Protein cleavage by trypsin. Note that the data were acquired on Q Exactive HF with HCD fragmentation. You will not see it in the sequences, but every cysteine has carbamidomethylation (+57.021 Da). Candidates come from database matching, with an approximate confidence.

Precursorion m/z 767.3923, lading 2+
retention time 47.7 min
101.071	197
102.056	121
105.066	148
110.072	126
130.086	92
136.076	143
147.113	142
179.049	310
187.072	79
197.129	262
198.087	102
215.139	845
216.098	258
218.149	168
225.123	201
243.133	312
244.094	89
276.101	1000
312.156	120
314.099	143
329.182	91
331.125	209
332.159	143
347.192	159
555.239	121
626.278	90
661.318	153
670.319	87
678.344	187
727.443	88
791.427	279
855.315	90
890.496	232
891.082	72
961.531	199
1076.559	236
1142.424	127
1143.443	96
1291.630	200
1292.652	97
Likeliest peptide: ELSQDAVLW(+31.99)IEAK (high)
Elemental formula: C68H108N16O24; Theoretical neutral mass: 1532.7722 Da; Share of listed intensity explained: 62%; Residues the ladder does not order: E1-L2, S3-Q4, W9-I10
What each peak is: Imm-Q at 101.071, a1 at 102.056, y1-NH3 at 130.086, y1 at 147.113, internal-DA at 187.072, internal-SQ-H2O at 198.087, a2 at 215.139, internal-SQ at 216.098, y2 at 218.149, b2-H2O at 225.123, b2 at 243.133, internal-QD at 244.094, b3-H2O at 312.156, y3-H2O at 329.182, internal-SQD at 331.125, internal-LW(+31.99) at 332.159, y3 at 347.192, b5-H2O at 555.239, b6-H2O at 626.278, y5-NH3 at 661.318, y5 at 678.344, y6 at 791.427, y7 at 890.496, y8 at 961.531, y9 at 1076.559